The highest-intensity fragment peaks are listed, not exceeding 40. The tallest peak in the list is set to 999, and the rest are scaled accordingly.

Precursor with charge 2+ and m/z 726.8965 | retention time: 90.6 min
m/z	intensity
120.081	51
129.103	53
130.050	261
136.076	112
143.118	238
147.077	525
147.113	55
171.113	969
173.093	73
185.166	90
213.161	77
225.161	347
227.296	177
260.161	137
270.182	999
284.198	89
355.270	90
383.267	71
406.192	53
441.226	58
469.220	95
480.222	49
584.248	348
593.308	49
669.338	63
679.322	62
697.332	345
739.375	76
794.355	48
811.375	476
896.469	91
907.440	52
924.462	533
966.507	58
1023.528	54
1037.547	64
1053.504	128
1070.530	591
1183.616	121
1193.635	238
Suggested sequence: VAVLPSFHDINIQ, very strong
Modifications: none
Formula: C67H105N17O19
Mass error: +0.8 ppm
Share of listed intensity explained: 70%
Bond coverage: 7 of 12
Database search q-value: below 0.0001
Order not shown by the fragments: V1-A2, P5-F7, H8-D9, I10-N11
Marked peaks: b3 at 270.18, b2 at 171.11, y9 at 1070.53, y1 at 147.08, internal PSFHD at 584.25, internal PSFHDI at 697.33, y1-NH3 at 130.05, a2 at 143.12, b11 at 1193.64, y2 at 260.16, y9-NH3 at 1053.50, y10 at 1183.62, internal PSFH at 469.22, internal VL-CO at 185.17, a4 at 355.27, internal AVL at 284.20, internal VL at 213.16, y6 at 739.38, b4 at 383.27, b9 at 966.51, imm(F) at 120.08, internal HDIN at 480.22

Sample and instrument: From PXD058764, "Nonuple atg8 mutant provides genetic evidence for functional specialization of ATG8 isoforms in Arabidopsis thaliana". Species: Arabidopsis thaliana. The proteins had been digested by trypsin. Fragmentation by HCD; spectra measured on Orbitrap Exploris 480.